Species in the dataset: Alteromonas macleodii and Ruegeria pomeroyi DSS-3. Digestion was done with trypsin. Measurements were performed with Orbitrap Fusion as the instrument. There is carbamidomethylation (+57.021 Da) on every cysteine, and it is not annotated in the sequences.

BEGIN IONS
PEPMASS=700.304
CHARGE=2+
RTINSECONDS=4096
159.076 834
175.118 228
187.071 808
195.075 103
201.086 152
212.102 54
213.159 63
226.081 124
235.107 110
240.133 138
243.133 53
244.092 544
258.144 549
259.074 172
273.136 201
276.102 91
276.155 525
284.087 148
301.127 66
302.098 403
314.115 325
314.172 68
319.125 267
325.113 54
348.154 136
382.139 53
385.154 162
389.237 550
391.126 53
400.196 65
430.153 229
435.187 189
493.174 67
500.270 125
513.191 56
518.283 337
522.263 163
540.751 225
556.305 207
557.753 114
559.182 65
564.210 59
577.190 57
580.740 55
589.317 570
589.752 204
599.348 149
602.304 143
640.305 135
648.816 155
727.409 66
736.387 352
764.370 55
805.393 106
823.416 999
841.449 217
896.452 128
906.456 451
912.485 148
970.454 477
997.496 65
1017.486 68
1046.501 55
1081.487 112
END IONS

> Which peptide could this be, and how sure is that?
DADQM[+15.9949]SFAEIEK (99%)

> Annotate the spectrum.
276.155: y2 +EK | 389.237: y3 +I | 518.283: y4 +E | 589.317: y5 +A | 736.387: y6 +F | 823.416: y7 +S | 970.454: y8 +M[+15.9949] | 187.071: b2 +DA | 302.098: b3 +D | 430.153: b4 +Q | 577.190: b5 +M[+15.9949] | 258.144: y2-H2O | 500.270: y4-H2O | 906.456: y8-CH4SO | 1081.487: y9-NH3 | 540.751: y9-H2O++ | 284.087: b3-H2O | 513.191: b5-CH4SO | 559.182: b5-H2O | 159.076: a2 | 201.086: int. AE | 235.107: int. SF | 243.133: int. EI | 244.092: int. DQ | 276.102: int. QM[+15.9949] | 314.172: int. AEI | 348.154: int. FAE | 382.139: int. M[+15.9949]SF | 391.126: int. DQM[+15.9949] | 435.187: int. SFAE

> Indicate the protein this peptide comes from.
Dihydrolipoyllysine-residue succinyltransferase component of 2-oxoglutarate dehydrogenase complex (sucB, Q5LXC8, Ruegeria pomeroyi), residues 383 to 394.

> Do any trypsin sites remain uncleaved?
None present.

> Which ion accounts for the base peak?
m/z 823.416 is due to y7, that is, the last 7 residues (SFAEIEK), charge 1+.

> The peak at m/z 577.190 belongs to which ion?
mz=577.190; ion=b5; description=the first 5 residues (DADQM), charge 1+